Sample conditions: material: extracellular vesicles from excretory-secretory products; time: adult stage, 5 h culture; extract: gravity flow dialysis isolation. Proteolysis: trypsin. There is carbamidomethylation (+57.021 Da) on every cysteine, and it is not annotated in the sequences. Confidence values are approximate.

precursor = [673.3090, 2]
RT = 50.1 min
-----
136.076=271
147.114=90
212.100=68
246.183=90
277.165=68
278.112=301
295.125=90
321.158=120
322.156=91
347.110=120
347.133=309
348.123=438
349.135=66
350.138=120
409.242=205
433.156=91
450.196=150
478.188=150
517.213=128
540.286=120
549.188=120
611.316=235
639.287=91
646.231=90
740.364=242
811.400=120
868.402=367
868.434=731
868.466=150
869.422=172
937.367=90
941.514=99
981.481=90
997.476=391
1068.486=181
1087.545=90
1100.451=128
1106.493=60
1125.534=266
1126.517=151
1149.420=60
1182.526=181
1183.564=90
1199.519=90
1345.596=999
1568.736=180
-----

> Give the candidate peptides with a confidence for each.
1. YGGAEGAEAMYVK (0.99)

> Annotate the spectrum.
y8 at 868.434, y9 at 997.476, b3 at 278.112, imm Y at 136.076, y11 at 1125.534, y6 at 740.364, y5 at 611.316, y3 at 409.242, y10 at 1068.486, y12 at 1182.526, a5 at 450.196, b5 at 478.188, b6-H2O at 517.213, b11 at 1100.451, y4 at 540.286, y7 at 811.400, y1 at 147.114, y2 at 246.183, b10 at 937.367, b12 at 1199.519

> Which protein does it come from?
Elongin-C (D915_003459, A0A2H1CI87), residues 16 to 28.